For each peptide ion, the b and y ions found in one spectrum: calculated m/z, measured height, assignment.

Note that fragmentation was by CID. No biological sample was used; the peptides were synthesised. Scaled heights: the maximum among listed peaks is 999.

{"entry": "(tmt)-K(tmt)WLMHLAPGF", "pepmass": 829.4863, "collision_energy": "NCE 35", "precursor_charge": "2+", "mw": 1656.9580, "masses": [669.910, 634.391, 577.849, 746.947, 773.507, 1338.812, 1017.632, 1267.775, 587.428, 718.436, 1154.691, 320.160, 391.198, 641.341, 772.381, 886.591, 443.236, 1071.544], "heights": [999, 340, 230, 220, 100, 70, 50, 40, 30, 30, 30, 20, 20, 20, 20, 20, 10, 10], "ann": ["b7^2", "b6^2", "b5^2", "b9^2", "b2", "b7", "b4", "b6", "b1", "b8^2", "b5", "y3", "y4", "y6", "y7", "b3", "y8^2", "y9"]}

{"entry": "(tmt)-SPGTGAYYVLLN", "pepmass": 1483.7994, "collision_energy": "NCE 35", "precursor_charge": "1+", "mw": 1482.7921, "masses": [1351.746, 1238.662, 1125.578, 1026.509, 1167.604, 863.446, 700.383, 629.346, 572.324], "heights": [999, 849, 679, 390, 220, 200, 100, 30, 20], "ann": ["b11", "b10", "b9", "b8", "y11", "b7", "b6", "b5", "b4"]}

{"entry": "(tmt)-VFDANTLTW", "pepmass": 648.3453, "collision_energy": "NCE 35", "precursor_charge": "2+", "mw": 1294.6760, "masses": [990.546, 306.145, 1091.593, 634.320, 967.452, 591.334, 205.097, 877.462, 329.239, 520.277, 776.414, 419.229, 476.307, 705.357, 662.371, 820.384], "heights": [999, 565, 391, 152, 152, 130, 109, 87, 65, 65, 65, 43, 43, 43, 22, 22], "ann": ["b7", "y2", "b8", "y5", "y8", "b3", "y1", "b6", "b1", "y4", "b5", "y3", "b2", "y6", "b4", "y7"]}

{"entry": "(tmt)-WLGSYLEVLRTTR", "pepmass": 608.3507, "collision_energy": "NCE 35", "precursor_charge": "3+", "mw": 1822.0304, "masses": [704.401, 836.450, 373.238, 824.967, 1078.577, 673.387, 586.355, 647.859, 416.250, 723.919, 949.534, 377.214, 529.334, 575.833, 774.443, 745.468, 533.315, 646.399, 619.349, 175.119, 437.759, 276.167, 874.510, 1177.646, 987.595, 267.161, 323.703, 1290.729, 494.301], "heights": [999, 989, 929, 829, 430, 400, 390, 300, 280, 280, 240, 220, 190, 180, 140, 110, 90, 80, 70, 50, 50, 40, 40, 40, 30, 20, 20, 20, 10], "ann": ["y12^2", "b5", "y6^2", "b12^2", "b7", "b4", "b3", "y11^2", "b1", "b10^2", "b6", "y3", "b2", "y9^2", "b11^2", "y6", "y4", "y5", "y10^2", "y1", "y7^2", "y2", "y7", "b8", "y8", "y4^2", "y5^2", "b9", "y8^2"]}

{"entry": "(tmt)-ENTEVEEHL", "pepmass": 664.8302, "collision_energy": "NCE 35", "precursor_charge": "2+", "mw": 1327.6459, "masses": [599.283, 1060.500, 931.457, 802.414, 703.346, 269.161, 398.203, 626.314, 527.246, 574.303, 359.213, 378.182, 473.256, 856.405, 970.448], "heights": [999, 669, 330, 200, 190, 140, 60, 60, 40, 30, 20, 20, 20, 10, 10], "ann": ["b8^2", "b7", "b6", "b5", "b4", "y2", "y3", "y5", "y4", "b3", "b1", "y6^2", "b2", "y7", "y8"]}

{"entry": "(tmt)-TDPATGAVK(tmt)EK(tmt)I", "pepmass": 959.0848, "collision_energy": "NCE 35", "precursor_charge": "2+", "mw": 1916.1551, "masses": [736.466, 1471.925, 446.245, 893.538, 942.509, 1202.787, 975.660, 489.360, 1074.729, 1428.810, 714.909, 715.382, 793.980, 331.218, 652.421, 843.441, 1145.766, 1303.835, 601.897, 614.335, 618.402, 772.404, 1299.767, 1586.952, 573.387, 650.387, 687.940], "heights": [999, 539, 440, 130, 120, 70, 60, 50, 50, 50, 40, 40, 40, 30, 30, 30, 30, 30, 20, 20, 20, 20, 20, 20, 10, 10, 10], "ann": ["y10^2", "y10", "b2", "b11^2", "b8", "y7", "y4", "y2", "y5", "b10", "b10^2", "b5", "y11^2", "b1", "y8^2", "b7", "y6", "y8", "y7^2", "b4", "y3", "b6", "b9", "y11", "y6^2", "b9^2", "y9^2"]}

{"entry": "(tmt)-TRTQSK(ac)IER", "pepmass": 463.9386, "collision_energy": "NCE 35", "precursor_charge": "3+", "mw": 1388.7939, "masses": [608.348, 452.248, 487.319, 543.827, 175.119, 417.246, 587.351, 674.383, 530.299, 402.232, 304.162, 401.725, 244.163, 358.716, 588.367, 294.687, 331.218, 803.457, 802.442, 973.563, 209.126, 903.489, 716.425, 1059.591], "heights": [999, 320, 300, 260, 230, 200, 190, 170, 150, 110, 80, 80, 70, 70, 60, 50, 50, 40, 30, 30, 20, 20, 10, 10], "ann": ["b8^2", "y7^2", "b2", "b7^2", "y1", "y3", "y4", "y5", "y8^2", "b5^2", "y2", "y6^2", "b2^2", "b4^2", "b3", "b3^2", "b1", "b5", "y6", "b6", "y3^2", "y7", "b4", "y8"]}

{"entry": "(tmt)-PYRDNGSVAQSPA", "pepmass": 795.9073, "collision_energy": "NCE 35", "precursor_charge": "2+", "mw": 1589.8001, "masses": [702.857, 659.336, 761.414, 595.312, 751.383, 1317.675, 1118.579, 1404.707, 716.357, 1189.616, 559.793, 830.400, 646.387, 875.457, 274.140, 473.235, 490.286, 510.259, 551.268, 572.304, 1019.511, 1101.528, 402.198, 932.479], "heights": [999, 529, 400, 150, 150, 100, 90, 90, 80, 80, 50, 50, 40, 40, 30, 20, 20, 20, 20, 20, 20, 20, 10, 10], "ann": ["b11^2", "y7", "b4", "b9^2", "b12^2", "b10", "b8", "b11", "y8", "b9", "b8^2", "y9", "b3", "b5", "y3", "y5", "b2", "b7^2", "y11^2", "y6", "b7", "y11", "y4", "b6"]}

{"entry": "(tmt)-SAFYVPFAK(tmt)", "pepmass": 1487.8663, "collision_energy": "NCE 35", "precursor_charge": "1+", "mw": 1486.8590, "masses": [691.434, 797.440, 698.371, 1112.598, 535.308, 790.502, 1041.561, 953.566, 1100.634, 1171.671, 447.313, 594.381, 894.492], "heights": [999, 659, 400, 180, 130, 120, 110, 80, 80, 80, 30, 20, 20], "ann": ["y4", "b5", "b4", "b8", "b3", "y5", "b7", "y6", "y7", "y8", "y2", "y3", "b6"]}

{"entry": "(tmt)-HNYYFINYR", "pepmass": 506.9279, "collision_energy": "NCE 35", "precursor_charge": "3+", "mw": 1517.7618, "masses": [322.671, 712.378, 404.203, 565.309, 875.441, 644.335, 452.225, 477.737, 481.272, 241.140, 367.229, 807.399, 356.692, 438.224, 534.279, 283.158, 338.182, 591.301, 954.467, 519.756, 672.832, 576.777, 175.119, 1038.504], "heights": [999, 969, 789, 609, 460, 440, 390, 290, 230, 220, 190, 180, 110, 100, 70, 60, 50, 50, 50, 40, 40, 30, 20, 20], "ann": ["b3^2", "y5", "b4^2", "y4", "y6", "b3", "y3", "b5^2", "b2", "b2^2", "b1", "b4", "y5^2", "y6^2", "b6^2", "y4^2", "y2", "b7^2", "b5", "y7^2", "b8^2", "y8^2", "y1", "y7"]}